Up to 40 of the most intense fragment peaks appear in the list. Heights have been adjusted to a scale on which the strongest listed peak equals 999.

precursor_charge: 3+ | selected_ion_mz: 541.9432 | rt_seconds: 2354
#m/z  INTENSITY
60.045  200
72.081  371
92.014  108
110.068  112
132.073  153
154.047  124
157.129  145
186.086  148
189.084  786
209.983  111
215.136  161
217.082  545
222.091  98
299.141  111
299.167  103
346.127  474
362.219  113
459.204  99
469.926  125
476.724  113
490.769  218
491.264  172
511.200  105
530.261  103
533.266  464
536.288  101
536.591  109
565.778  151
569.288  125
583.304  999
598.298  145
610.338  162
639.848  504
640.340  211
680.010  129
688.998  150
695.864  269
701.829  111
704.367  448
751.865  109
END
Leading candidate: SEELGQGEAIAHNLR
Probability: 90%
Alternative assignments: none
Modifications: none
Formula: C67H110N22O25
Precursor error: +4.0 ppm
Explained intensity: 55%
Bond coverage: 6 of 14
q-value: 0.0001
Residues whose order the peaks leave open: S1-E2, G5-Q6, G7-A9, A11-R15
Marked peaks:
- 610.338: y5
- 362.219: y6²⁺ +I
- 490.769: y9²⁺ +GEA
- 583.304: y11²⁺ +GQ
- 639.848: y12²⁺ +L
- 704.367: y13²⁺ +E
- 217.082: b2 +SE
- 346.127: b3 +E
- 459.204: b4 +L
- 695.864: y13-NH3²⁺
- 60.045: a1
- 189.084: a2
- 186.086: int GQ

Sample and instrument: The biological material was derived from Morus alba. Sample details: material: suspension culture cells; extract: total protein, phenol extraction, tryptic digest. Proteins were proteolysed with trypsin. Fragmentation was carried out by CID, with 6550 iFunnel Q-TOF LC/MS as the instrument.